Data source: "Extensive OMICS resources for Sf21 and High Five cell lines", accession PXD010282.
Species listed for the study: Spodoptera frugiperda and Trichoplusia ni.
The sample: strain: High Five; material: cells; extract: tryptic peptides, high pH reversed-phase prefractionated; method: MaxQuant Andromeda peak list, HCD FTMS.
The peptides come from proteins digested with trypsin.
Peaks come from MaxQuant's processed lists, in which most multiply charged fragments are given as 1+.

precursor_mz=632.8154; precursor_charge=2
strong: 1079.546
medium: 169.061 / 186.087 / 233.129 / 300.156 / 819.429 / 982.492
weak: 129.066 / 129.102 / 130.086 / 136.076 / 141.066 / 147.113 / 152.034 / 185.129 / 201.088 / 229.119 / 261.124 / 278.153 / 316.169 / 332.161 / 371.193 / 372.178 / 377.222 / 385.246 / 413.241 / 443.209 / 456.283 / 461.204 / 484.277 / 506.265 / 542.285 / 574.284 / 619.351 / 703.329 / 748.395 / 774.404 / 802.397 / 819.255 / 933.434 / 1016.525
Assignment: GQPYAEIEVMK
Match confidence: confident
PTMs: none | Precursor neutral mass: 1263.616 Da
Ion assignments: y1 147.113 | y2 278.153 | y3 377.222 | y4 506.265 | y5 619.351 | y6 748.395 | y7 819.429 | y8 982.492 | y9 1079.546 | b2 186.087 | y1-H2O 129.102 | y1-NH3 130.086 | y2-NH3 261.124 | y7-NH3 802.397 | b2-NH3 169.061 | int AE 201.088 | int EV 229.119 | int PYA 332.161 | int EIE 372.178 | int PYAE 461.204 | int PYAEI 574.284 | int PYAEIE 703.329 | immonium Y 136.076